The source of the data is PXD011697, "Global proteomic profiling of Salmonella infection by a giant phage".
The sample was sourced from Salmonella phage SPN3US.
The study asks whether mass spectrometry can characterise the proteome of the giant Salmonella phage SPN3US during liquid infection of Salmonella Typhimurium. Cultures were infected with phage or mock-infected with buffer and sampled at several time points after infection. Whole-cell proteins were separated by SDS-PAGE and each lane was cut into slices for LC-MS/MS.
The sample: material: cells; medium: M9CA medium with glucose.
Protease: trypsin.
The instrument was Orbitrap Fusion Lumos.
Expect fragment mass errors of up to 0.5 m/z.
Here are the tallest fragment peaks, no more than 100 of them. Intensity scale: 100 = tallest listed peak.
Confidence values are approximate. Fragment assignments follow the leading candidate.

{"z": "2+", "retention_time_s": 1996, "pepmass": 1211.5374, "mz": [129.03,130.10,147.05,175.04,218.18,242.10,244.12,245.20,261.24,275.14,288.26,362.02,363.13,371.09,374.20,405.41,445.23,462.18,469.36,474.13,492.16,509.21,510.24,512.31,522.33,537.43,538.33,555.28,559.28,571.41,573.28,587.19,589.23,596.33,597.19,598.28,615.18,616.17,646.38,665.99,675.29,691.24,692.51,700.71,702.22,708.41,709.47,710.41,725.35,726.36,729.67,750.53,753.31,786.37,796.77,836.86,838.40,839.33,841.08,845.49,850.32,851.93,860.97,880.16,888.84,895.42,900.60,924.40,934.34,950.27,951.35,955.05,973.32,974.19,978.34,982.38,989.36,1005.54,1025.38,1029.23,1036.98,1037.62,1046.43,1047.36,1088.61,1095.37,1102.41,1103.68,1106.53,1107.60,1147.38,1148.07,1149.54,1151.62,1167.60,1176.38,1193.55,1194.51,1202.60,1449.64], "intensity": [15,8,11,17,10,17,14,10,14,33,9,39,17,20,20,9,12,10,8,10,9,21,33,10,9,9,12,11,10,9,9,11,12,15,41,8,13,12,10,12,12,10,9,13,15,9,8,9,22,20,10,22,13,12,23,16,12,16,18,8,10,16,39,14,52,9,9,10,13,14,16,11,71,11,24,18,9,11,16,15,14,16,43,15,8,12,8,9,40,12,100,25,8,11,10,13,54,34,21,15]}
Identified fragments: 147.05 y1 +K; 218.18 y2 +A; 275.14 y3 +G; 374.20 y4 +V; 445.23 y5 +A; 1106.53 y10; 1449.64 y14; 725.35 y14++; 860.97 y16++ +RD; 982.38 y18++ +QD; 1046.43 y19++ +Q; 587.19 b5; 702.22 b6 +D; 973.32 b8 +RD; 129.03 y1-H2O; 559.28 a5; 1202.60 precursor-H2O++; 974.19 b8 isotope; 1107.60 y10 isotope
Peptide candidates:
* TNDQQDRDGNGDRAESW(diox)AVGAK: 0.90
Mods: dioxidation on W17
Molecular formula: C95H148N34O41
Theoretical neutral mass: 2421.0541 Da
Mass error: +2.5 ppm
Share of listed intensity explained: 25%
Bond coverage: 11 of 21
Precursor neutral mass: 2421.060 Da
Order not fixed by the main ion series: T1-D3, R7-D8, G9-D12, R13-W17